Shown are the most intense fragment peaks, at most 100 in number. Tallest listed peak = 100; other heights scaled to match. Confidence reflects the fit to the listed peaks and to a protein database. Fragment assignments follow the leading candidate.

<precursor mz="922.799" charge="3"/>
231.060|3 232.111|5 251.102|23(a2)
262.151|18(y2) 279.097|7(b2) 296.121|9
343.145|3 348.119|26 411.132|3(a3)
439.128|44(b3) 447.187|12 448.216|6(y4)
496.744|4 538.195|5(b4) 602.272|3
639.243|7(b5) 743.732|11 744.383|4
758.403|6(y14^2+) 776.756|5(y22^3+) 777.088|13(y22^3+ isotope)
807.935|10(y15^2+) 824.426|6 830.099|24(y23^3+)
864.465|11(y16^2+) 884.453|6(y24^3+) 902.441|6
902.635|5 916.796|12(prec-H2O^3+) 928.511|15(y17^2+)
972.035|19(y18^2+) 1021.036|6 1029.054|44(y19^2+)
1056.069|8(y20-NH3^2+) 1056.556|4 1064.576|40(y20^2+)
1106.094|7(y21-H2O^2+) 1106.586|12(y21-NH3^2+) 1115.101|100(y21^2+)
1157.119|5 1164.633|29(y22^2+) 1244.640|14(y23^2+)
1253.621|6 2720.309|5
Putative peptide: DYC[Carbamidomethyl]VTANSKLVIITAGARQQEGESR, almost certain, 99%
Modified residues: carbamidomethylation on C3; Elemental formula: C115H192N36O41S; Monoisotopic mass: 2765.3766 Da; Cleavages seen: 13 of 24; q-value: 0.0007; Taxon: Mus musculus

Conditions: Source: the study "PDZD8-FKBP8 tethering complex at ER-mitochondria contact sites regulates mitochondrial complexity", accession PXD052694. Taxonomy: Mus musculus. Conditions of this sample: strain: Neuro2a; material: cells; genotype: Pdzd8-V5-TurboID knock-in; treatment: biotin; dose: 50 µM; time: 30 min; medium: DMEM complete; extract: streptavidin-enriched biotinylated peptides. Protease for the digest: trypsin. Which instrument? Q Exactive.